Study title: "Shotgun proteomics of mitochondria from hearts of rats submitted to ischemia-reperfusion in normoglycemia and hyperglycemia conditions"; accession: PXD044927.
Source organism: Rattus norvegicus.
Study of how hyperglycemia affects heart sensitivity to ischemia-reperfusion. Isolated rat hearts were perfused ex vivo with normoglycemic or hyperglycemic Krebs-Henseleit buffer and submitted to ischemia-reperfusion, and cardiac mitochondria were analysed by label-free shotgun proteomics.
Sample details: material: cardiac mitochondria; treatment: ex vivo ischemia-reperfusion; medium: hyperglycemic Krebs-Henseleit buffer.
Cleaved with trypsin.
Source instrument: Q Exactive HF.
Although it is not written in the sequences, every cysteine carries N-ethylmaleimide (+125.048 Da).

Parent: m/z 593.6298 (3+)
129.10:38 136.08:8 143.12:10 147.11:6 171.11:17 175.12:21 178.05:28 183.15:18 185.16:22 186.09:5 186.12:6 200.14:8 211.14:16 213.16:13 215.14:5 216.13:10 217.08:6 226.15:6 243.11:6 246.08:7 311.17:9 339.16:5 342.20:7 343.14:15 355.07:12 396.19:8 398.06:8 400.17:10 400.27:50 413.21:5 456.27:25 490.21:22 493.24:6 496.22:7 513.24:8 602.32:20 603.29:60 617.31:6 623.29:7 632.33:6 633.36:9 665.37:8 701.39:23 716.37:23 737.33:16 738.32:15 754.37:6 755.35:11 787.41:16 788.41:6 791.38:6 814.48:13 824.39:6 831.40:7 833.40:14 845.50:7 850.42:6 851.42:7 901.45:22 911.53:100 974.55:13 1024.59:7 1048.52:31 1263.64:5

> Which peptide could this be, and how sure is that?
LGTDESKFNAILCSR
Assignment confidence: very strong, 99%

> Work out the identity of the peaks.
603.29 [y4], 1048.52 [y8], 716.37 [y5], 490.21 [y3], 901.45 [y7], 175.12 [y1], 171.11 [b2], 787.41 [y6], 833.40 [y14²⁺], 143.12 [a2], 754.37 [y12²⁺], 632.33 [y10²⁺], 824.39 [y14-H2O²⁺], 1263.64 [y10]

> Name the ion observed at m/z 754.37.
m/z 754.37, ion y12²⁺, the last 12 residues (DESKFNAILCSR), charge 2+.

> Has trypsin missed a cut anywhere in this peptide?
1, after K7.

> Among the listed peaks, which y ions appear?
y1, y3, y4, y5, y6, y7, y8, y10, y12 and y14.